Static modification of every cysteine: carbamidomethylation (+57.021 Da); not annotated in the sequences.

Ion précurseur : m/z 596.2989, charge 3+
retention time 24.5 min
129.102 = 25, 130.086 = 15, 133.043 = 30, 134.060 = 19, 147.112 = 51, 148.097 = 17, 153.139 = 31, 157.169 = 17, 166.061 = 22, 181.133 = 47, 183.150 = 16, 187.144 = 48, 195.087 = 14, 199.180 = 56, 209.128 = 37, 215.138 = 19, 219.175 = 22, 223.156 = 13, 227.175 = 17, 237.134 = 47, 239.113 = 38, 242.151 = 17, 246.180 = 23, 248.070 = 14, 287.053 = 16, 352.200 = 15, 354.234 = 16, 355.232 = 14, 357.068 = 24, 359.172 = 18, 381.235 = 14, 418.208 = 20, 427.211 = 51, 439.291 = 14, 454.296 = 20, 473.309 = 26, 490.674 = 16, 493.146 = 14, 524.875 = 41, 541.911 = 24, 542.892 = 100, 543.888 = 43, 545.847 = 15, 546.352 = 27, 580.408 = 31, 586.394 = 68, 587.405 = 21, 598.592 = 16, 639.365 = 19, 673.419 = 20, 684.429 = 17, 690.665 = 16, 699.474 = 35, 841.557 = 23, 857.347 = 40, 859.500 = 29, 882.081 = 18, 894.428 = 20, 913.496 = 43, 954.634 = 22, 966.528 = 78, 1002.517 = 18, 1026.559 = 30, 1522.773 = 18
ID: IPEQCDGGACLLQVVK (prob. 0.90)
Modified residues: only the fixed ones; Monoisotopic mass: 1785.8753 Da; Mass error: -0.3 ppm; Explained intensity: 20%; Bonds covered: 7 of 15; Precursor neutral mass: 1785.875 Da; Residues the ladder does not order: I1-G8, Q13-V14
Matched peaks: {"y1": 147.112, "y2": 246.180, "y4": 473.309, "y5": 586.394, "y6": 699.474, "y7": 859.500, "b8": 857.347, "y1-18": 129.102, "y1-17": 130.086, "a2": 183.150, "C(cam) immonium": 133.043}

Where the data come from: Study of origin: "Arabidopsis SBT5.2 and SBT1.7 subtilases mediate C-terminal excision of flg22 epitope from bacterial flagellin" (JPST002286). The study sought Arabidopsis apoplastic proteases that cleave bacterial flagellin at the C-terminus of the flg22 epitope. Proteins secreted into submerged culture medium were separated by native two-dimensional electrophoresis, active gel pieces were found with a fluorescence-quenching substrate and identified by in-gel digestion proteomics. Flagellin digests made with medium from wild-type and subtilase mutant plants were compared, and the leaf apoplast proteome was compared with the submerged culture medium proteome. Recorded for this sample: organism: Arabidopsis thaliana; strain: Columbia; material: native 2D gel piece of submerged culture medium; genotype: wild type; medium: B5 liquid medium with 1% sucrose; extract: in-gel Lys-C/trypsin digest. The protein sample was treated with trypsin for digestion. Which instrument and fragmentation? Q Exactive and HCD.